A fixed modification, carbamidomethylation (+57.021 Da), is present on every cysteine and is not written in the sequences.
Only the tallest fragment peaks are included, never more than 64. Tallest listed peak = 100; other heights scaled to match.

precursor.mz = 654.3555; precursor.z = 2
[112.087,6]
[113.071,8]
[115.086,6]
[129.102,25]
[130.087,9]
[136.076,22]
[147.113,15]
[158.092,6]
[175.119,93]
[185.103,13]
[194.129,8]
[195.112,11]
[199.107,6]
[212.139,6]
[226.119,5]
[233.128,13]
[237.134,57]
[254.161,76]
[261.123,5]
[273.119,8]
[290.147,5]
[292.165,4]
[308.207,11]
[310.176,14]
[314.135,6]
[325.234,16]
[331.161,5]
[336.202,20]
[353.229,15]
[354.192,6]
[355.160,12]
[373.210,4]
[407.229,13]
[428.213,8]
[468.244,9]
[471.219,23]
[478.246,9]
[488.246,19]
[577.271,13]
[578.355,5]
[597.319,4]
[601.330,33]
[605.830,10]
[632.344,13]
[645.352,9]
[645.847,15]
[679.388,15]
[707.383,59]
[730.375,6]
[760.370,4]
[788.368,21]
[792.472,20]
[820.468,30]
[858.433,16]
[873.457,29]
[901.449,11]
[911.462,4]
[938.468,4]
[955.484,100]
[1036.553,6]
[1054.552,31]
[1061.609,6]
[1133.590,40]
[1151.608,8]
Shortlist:
1) PRVPGAELPTDR 99%
Modifications: none; Theoretical neutral mass: 1306.6993 Da; Share of listed intensity explained: 71%; Cleavages seen: 9 of 11; Order taken from the database: G5-A6, P9-T10
Peaks accounted for:
112.087: R-NH3 immonium
158.092: y1-NH3
175.119: y1
199.107: internal PT
226.119: internal PGA
237.134: b2-NH3
254.161: b2
273.119: y2-NH3
290.147: y2
314.135: internal PTD
325.234: a3
336.202: b3-NH3
353.229: b3
354.192: b7(2+)
355.160: internal PGAE
468.244: internal PGAEL
471.219: y4-NH3
478.246: y9(2+)
488.246: y4
597.319: y11-NH3(2+)
601.330: y5
605.830: y11(2+)
645.352: parent-H2O(2+)
645.847: parent-NH3(2+)
679.388: a7
707.383: b7
730.375: y6
792.472: a8
820.468: b8
858.433: y8
955.484: y9
1054.552: y10
1133.590: b11

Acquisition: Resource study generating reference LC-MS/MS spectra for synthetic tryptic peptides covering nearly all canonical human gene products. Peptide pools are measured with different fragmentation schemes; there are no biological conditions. The sample: run type: standard. Fragmented using HCD. Material: synthetic peptides.